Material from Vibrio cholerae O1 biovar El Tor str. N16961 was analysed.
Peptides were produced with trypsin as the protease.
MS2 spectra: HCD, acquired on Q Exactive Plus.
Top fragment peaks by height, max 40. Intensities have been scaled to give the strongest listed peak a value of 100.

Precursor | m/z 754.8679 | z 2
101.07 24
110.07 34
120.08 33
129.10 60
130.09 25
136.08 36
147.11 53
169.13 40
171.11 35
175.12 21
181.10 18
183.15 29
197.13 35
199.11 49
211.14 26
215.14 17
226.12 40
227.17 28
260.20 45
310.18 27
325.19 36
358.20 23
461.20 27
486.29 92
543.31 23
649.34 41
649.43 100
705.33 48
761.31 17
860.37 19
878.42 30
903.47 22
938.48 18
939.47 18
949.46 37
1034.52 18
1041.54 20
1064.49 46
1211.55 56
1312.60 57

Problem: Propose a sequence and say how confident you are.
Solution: {"VPTFDANDYPELK": 0.99}

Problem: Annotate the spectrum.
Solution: imm(F) (120.08), y1-H2O (129.10), y1-NH3 (130.09), imm(Y) (136.08), y1 (147.11), a2 (169.13), internal PT-CO (171.11), internal PT-H2O (181.10), b2 (197.13), internal PT (199.11), y2 (260.20), internal PTFD (461.20), y4 (486.29), y12++ (705.33), b8 (860.37), y7 (878.42), y8 (949.46), y9 (1064.49), y10 (1211.55), y11 (1312.60)

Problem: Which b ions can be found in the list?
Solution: b2 and b8.

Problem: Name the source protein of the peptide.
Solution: Sodium/alanine symporter (VC_2356, Q9KPL1), residues 450 to 462.

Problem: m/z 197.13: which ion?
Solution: The signal at m/z 197.13 is annotated b2: the first 2 residues (VP), charge 1+.